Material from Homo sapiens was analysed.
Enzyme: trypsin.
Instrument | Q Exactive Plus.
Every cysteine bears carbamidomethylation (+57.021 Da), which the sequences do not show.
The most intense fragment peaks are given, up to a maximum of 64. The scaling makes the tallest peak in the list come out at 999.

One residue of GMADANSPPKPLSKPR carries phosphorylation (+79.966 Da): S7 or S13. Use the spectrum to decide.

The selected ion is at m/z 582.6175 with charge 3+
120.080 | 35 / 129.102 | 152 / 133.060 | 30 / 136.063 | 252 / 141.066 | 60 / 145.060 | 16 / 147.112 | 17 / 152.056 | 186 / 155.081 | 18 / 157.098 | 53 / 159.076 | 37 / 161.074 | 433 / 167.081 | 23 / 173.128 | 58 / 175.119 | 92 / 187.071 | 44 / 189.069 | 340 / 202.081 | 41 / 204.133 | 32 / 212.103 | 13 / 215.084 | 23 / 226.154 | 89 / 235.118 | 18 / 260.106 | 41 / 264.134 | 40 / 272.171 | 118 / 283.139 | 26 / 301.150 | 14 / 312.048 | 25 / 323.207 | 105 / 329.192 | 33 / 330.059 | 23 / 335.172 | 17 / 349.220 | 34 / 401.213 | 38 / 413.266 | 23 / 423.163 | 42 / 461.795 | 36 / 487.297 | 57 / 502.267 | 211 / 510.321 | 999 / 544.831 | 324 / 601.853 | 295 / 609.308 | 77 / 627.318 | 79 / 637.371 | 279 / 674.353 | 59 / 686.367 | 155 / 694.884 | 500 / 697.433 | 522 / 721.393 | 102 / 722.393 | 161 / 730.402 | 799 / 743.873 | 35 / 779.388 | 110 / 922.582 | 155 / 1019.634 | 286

Fits S7, not S13: y9 2+ at 510.321, y6 at 697.433 and y9 at 1019.634. S7 carries the modification: GMADANS(ph)PPKPLSKPR.

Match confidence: confident
Interpreted peaks: 159.076: internal-AD-CO | 161.074: a2 | 175.119: y1 | 187.071: internal-AD | 189.069: b2 | 226.154: internal-PK | 260.106: b3 | 272.171: y2 | 323.207: internal-PPK | 349.220: y6 2+ | 413.266: y7 2+ | 461.795: y8 2+ | 487.297: y4 | 510.321: y9 2+ | 544.831: y10-H3PO4 2+ | 601.853: y11-H3PO4 2+ | 637.371: y12-H3PO4 2+ | 694.884: y13-H3PO4 2+ | 697.433: y6 | 730.402: y14-H3PO4 2+ | 743.873: y13 2+ | 779.388: y14 2+ | 922.582: y8 | 1019.634: y9